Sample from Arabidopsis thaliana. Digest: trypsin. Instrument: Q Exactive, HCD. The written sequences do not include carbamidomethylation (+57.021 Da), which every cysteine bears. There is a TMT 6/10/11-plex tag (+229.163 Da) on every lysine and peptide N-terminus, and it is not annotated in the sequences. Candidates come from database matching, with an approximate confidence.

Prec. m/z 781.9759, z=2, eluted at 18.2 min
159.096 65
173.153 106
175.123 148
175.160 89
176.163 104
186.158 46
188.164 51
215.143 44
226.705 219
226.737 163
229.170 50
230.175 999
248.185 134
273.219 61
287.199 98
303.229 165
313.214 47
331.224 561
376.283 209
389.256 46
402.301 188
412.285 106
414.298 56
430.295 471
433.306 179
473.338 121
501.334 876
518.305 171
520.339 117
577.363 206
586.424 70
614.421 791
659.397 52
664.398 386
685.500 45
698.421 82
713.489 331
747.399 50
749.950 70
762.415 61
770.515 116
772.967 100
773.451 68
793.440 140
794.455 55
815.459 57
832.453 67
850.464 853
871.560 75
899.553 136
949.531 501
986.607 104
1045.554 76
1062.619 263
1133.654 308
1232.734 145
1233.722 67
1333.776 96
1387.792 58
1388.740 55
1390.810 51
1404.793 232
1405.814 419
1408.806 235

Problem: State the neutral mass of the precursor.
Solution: Subtract 1.00728 from the m/z and multiply the result by 2: 1561.937 Da.

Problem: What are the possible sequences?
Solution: TVALVGESGSGK [secure, 99%]

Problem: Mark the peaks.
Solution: 376.283 [y1 +K] | 433.306 [y2 +G] | 520.339 [y3 +S] | 577.363 [y4 +G] | 664.398 [y5 +S] | 793.440 [y6 +E] | 850.464 [y7 +G] | 949.531 [y8 +V] | 1062.619 [y9 +L] | 1133.654 [y10 +A] | 1232.734 [y11 +V] | 331.224 [b1 +T] | 430.295 [b2 +V] | 501.334 [b3 +A] | 614.421 [b4 +L] | 713.489 [b5 +V] | 770.515 [b6 +G] | 899.553 [b7 +E] | 832.453 [y7-H2O] | 412.285 [b2-H2O] | 303.229 [a1] | 402.301 [a2] | 473.338 [a3] | 586.424 [a4] | 685.500 [a5] | 871.560 [a7] | 772.967 [precursor-H2O++] | 230.175 [cleaved tag] | 794.455 [y6 isotope] | 1233.722 [y11 isotope]